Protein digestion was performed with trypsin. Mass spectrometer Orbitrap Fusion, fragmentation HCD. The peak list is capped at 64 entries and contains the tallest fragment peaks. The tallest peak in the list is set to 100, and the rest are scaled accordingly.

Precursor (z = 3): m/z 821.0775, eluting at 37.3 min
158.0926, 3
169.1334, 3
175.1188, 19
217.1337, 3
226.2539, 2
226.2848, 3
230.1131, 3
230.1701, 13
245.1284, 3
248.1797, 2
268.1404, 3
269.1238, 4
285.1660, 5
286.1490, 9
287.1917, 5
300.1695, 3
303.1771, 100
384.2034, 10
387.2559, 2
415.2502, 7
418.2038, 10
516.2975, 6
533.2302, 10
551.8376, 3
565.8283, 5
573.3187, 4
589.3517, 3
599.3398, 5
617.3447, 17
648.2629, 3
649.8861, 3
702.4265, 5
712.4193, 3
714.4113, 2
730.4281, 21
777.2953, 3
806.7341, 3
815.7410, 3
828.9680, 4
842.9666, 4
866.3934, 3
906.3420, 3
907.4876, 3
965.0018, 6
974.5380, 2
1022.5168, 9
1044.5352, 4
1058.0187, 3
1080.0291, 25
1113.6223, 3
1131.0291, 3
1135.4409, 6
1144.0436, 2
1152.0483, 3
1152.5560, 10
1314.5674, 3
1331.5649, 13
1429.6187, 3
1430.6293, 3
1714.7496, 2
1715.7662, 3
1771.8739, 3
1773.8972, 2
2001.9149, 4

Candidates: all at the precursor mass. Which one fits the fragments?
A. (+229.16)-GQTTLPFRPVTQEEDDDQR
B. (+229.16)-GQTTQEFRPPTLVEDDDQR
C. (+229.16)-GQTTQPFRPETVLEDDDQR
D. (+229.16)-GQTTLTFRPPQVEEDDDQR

It is A, (+229.16)-GQTTLPFRPVTQEEDDDQR.

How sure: 0.99
Identified fragments:
- y1-NH3, 158.0926
- y1, 175.1188
- internal-PF-CO, 217.1337
- internal-QT, 230.1131
- cleaved tag, 230.1701
- internal-PF, 245.1284
- y2-H2O, 285.1660
- y2-NH3, 286.1490
- b1, 287.1917
- y2, 303.1771
- a2, 387.2559
- b2, 415.2502
- y3, 418.2038
- b3, 516.2975
- y4, 533.2302
- b8 2+, 565.8283
- a4, 589.3517
- b4-H2O, 599.3398
- b4, 617.3447
- y5, 648.2629
- b5-H2O, 712.4193
- b11 2+, 714.4113
- b5, 730.4281
- y6, 777.2953
- b13 2+, 842.9666
- y14 2+, 866.3934
- y7, 906.3420
- b14 2+, 907.4876
- b15 2+, 965.0018
- b7, 974.5380
- b16 2+, 1022.5168
- b17 2+, 1080.0291
- b8-NH3, 1113.6223
- y9, 1135.4409
- b18 2+, 1144.0436
- y11, 1331.5649
- y14-NH3, 1714.7496
- y14-NH3 13C, 1715.7662